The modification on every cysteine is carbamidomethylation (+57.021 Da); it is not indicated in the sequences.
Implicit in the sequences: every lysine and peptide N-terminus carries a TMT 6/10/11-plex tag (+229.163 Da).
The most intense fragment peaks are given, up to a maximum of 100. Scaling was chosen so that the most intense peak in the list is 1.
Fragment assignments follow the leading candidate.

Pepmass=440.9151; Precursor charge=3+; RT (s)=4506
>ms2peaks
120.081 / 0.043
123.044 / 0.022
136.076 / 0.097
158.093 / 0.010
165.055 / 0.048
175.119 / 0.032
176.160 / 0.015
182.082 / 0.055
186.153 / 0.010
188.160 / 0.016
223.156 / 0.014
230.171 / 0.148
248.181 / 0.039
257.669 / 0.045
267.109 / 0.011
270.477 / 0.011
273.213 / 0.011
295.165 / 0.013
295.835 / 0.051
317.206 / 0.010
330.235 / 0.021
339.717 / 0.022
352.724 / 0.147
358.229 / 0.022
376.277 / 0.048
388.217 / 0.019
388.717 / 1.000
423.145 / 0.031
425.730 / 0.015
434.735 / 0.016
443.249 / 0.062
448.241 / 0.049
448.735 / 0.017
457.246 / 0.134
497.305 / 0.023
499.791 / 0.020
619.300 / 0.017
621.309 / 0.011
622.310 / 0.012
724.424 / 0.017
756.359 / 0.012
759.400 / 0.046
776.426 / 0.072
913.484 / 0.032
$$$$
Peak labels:
182.082,y1
295.165,y2
358.229,b1
257.669,b2^2
776.426,b4
388.717,b4^2
913.484,b5
457.246,b5^2
497.305,b2-17
759.400,b4-17
448.241,b5-18^2
448.735,b5-17^2
330.235,a1
120.081,imm F
136.076,imm Y
230.171,whole tag
Possible peptides:
- QRFDHILY, probability 99%
Modified residues: only the fixed ones; Calculated monoisotopic mass: 1319.7189 Da; Backbone bonds with an ion: 6 of 7; Order taken from the database: F3-D4

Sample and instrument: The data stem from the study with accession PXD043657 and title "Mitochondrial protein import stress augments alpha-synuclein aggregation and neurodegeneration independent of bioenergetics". The sample comes from Mus musculus. Conditions of this sample: material: spinal cord, Triton X-100 insoluble fraction; extract: 0.5% Triton X-100 insoluble fraction. Protease used: trypsin. The mass spectrometer was Orbitrap Fusion Lumos.